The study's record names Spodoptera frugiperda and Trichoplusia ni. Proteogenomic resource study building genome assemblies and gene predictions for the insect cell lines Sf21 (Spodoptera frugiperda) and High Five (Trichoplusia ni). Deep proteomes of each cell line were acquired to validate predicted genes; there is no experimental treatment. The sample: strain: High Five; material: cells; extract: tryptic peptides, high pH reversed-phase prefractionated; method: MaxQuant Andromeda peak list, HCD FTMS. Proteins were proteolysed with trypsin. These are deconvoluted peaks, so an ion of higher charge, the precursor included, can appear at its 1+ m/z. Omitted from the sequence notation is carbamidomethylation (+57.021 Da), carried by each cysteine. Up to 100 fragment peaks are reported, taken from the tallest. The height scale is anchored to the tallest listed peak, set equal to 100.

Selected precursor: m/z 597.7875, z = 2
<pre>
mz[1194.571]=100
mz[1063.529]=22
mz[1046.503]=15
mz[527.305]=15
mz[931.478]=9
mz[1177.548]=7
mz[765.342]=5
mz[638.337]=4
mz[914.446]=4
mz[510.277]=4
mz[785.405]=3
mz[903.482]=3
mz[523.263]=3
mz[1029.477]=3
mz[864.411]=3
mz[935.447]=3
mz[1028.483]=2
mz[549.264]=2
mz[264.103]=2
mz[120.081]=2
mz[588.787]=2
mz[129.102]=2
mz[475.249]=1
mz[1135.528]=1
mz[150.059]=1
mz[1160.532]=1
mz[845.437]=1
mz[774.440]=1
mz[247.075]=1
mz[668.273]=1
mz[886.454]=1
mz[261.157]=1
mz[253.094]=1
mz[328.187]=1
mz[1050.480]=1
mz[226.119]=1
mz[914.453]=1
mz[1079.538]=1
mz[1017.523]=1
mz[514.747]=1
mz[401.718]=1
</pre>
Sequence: RRVDQFENM
Posterior probability: 99%
Chemical formula: C49H79N17O16S
Theoretical neutral mass: 1193.5611 Da
Share of listed intensity explained: 69%
Backbone bonds with an ion: 5 of 8
Precursor neutral mass: 1193.560 Da
Residues the ladder does not order: R1-D4
Marked peaks: immonium F at 120.081 | y1 at 150.059 | y2-NH3 at 247.075 | y2 at 264.103 | b5^2 at 328.187 | b6^2 at 401.718 | b4-NH3 at 510.277 | b8-NH3^2 at 514.747 | b8^2 at 523.263 | b4 at 527.305 | parent-H2O^2 at 588.787 | b5-NH3 at 638.337 | y5 at 668.273 | b6-NH3 at 785.405 | a7 at 903.482 | b7-NH3 at 914.446 | b7 at 931.478 | b8-NH3 at 1028.483 | b8-NH3 iso1 at 1029.477 | parent at 1194.571